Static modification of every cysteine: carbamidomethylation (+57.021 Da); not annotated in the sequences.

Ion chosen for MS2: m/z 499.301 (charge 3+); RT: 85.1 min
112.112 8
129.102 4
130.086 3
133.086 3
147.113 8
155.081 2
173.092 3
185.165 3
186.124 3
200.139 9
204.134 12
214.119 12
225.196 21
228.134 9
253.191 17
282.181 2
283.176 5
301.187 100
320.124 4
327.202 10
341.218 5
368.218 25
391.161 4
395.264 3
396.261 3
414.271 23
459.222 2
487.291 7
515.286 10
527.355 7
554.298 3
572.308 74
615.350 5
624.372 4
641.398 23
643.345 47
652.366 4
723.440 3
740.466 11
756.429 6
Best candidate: [Delta:H(2)C(2)]-LLDFGAIVNILPGK [0.90]
Mods: an acetaldehyde adduct on the N-terminus | Calculated monoisotopic mass: 1494.8810 Da | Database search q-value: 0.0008 | From protein: Polyribonucleotide nucleotidyltransferase (pnp, Q0KCT4) | Protein positions: 634-647 | Neutral mass: 1494.881 Da
Labelled peaks:
112.112 8 a1+
129.102 4 y1-H2O+
130.086 3 y1-NH3+
133.086 3 unknown
147.113 8 y1+
155.081 2 internal PG
173.092 3 unknown
185.165 3 unknown
186.124 3 y2-H2O+
200.139 9 internal NI-CO
204.134 12 y2+
214.119 12 internal VN
225.196 21 a2+
228.134 9 internal NI
253.191 17 b2+
282.181 2 unknown
283.176 5 y3-H2O+
301.187 100 y3+
320.124 4 internal DFG
327.202 10 internal IVN
341.218 5 internal NIL
368.218 25 b3+
391.161 4 internal DFGA
395.264 3 unknown
396.261 3 y4-H2O+
414.271 23 y4+
459.222 2 unknown
487.291 7 a4+
515.286 10 b4+
527.355 7 y5+
554.298 3 b5-H2O+
572.308 74 b5+
615.350 5 a6+
624.372 4 y6-NH3+
641.398 23 y6+
643.345 47 b6+
652.366 4 unknown
723.440 3 y7-NH3+
740.466 11 y7+
756.429 6 b7+

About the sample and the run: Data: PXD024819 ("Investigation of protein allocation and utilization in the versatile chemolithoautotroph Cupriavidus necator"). Taxonomy: Cupriavidus necator H16. Protease: trypsin. Note that the data were acquired on Q Exactive HF with HCD fragmentation.